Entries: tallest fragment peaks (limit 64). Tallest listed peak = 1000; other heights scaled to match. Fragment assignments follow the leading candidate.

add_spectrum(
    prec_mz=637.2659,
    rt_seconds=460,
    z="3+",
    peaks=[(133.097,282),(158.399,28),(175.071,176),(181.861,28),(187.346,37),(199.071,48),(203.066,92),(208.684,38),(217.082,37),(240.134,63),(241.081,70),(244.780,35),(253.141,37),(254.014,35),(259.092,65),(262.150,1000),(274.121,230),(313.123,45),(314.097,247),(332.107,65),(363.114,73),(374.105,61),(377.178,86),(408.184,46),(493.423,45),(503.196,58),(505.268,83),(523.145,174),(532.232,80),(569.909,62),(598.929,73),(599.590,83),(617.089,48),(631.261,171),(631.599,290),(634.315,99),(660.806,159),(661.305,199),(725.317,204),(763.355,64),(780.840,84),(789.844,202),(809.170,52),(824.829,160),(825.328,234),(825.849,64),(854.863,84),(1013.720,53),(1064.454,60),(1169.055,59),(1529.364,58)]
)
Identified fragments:
262.150,y2 +SR
377.178,y3 +D
505.268,y4 +K
253.141,y4^2
634.315,y5 +E
763.355,y6 +E
532.232,y9^2 +GNE
660.806,y11^2 +KE
725.317,y12^2 +E
789.844,y13^2 +E
203.066,b2 +DS
332.107,b3 +E
824.829,b14^2
780.840,y13-H2O^2
314.097,b3-H2O
175.071,a2
631.261,precursor-H2O^3
631.599,precursor-NH3^3
199.071,internal SE-H2O
217.082,internal SE
241.081,internal EE-H2O
259.092,internal EE
661.305,y11^2 M+1
825.328,b14^2 M+1
Leading candidate: DSEEEKEGNEEEKDSR, 99%
Elemental formula: C73H116N22O38 | Calculated mass: 1908.7821 Da | Precursor error: -3.3 ppm | Bonds covered: 10 of 15 | Protein: Terminal uridylyltransferase 4 (TUT4, Q5TAX3) | Species: Homo sapiens | Precursor neutral mass: 1908.776 Da

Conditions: Source organism: Homo sapiens. Experimental condition: strain: LoVo. The protease used was trypsin. Fragment ions were generated by HCD.